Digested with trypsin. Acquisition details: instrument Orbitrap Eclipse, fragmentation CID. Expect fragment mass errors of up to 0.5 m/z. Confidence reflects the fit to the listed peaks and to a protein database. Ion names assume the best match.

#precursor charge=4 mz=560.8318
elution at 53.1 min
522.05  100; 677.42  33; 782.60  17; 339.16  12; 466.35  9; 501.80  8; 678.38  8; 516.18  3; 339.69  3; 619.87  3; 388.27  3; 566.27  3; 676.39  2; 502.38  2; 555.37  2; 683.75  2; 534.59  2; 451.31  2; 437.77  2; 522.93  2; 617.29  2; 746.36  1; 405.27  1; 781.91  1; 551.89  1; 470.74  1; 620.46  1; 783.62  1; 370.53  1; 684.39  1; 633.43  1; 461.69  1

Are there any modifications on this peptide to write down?
Yes - a TMTpro tag on the N-terminus, a TMTpro tag on K10 and a TMTpro tag on K13.

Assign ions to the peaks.
ion	m/z
y3	677.42
y3²⁺	339.16
y4²⁺	555.37
y5²⁺	619.87
y7²⁺	683.75
b7²⁺	466.35
b8²⁺	501.80
b9²⁺	566.27
b10²⁺	782.60
y3 iso1	678.38

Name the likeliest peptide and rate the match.
[+304.2071]-IAGAEQGAEK[+304.2071]PEK[+304.2071] (very high, 99%)